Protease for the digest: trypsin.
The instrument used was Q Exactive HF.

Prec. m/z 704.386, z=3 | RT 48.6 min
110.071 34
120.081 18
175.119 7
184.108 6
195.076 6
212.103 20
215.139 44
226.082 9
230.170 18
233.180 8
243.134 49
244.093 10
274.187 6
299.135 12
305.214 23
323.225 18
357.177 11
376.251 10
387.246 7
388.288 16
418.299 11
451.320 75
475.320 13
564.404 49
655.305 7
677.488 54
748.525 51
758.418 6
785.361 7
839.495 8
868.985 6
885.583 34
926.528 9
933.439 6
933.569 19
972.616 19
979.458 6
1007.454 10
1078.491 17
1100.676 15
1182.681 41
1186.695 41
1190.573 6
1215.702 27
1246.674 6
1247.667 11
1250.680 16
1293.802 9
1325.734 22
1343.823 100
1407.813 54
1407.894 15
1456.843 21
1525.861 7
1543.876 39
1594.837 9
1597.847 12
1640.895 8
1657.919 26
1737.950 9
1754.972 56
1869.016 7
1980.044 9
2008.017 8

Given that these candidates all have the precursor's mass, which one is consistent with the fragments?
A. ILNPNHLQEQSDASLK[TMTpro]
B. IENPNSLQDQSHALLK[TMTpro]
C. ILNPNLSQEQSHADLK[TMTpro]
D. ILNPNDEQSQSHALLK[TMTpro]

It is B, IENPNSLQDQSHALLK[TMTpro]. Matches (b and y ions) = 2 for A, 16 for B, 2 for C and 7 for D.

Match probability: 99%
Fragment assignments: 110.071: imm(H), 184.108: internal NP-28, 212.103: internal NP, 215.139: a2, 226.082: internal EN-18, 243.134: b2, 244.093: internal EN, 299.135: internal PNS, 305.214: whole tag, 357.177: b3, 451.320: y1, 564.404: y2, 655.305: b6, 677.488: y3, 748.525: y4, 868.985: y13-18^2, 885.583: y5, 972.616: y6, 1100.676: y7, 1215.702: y8, 1456.843: y10, 1525.861: y11-18, 1543.876: y11, 1640.895: y12-17, 1657.919: y12, 1737.950: y13-17, 1754.972: y13, 1869.016: y14, 1980.044: y15-18